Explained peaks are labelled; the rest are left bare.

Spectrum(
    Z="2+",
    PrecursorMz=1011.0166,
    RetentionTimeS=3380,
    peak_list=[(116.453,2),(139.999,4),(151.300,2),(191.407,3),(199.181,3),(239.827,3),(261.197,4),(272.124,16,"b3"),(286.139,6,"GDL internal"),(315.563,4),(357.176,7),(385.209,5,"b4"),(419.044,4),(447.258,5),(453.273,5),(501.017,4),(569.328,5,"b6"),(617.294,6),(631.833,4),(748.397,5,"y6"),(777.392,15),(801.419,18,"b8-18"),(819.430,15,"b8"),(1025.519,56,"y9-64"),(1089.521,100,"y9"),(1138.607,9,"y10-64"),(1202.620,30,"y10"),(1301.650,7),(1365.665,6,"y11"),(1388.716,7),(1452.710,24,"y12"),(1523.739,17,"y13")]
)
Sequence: VGDLLASYIPEDEALM(ox)LR (strong)
Calculated monoisotopic mass: 2020.0187 Da
Source protein: Sodium channel modifier 1 (SCNM1, Q9BWG6)
Species: Homo sapiens
Order not fixed by the main ion series: V1-D3, P10-D12, E13-R18

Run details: The biological material was derived from Homo sapiens. Peptides were generated by digestion with trypsin. Spectra were acquired by HCD fragmentation.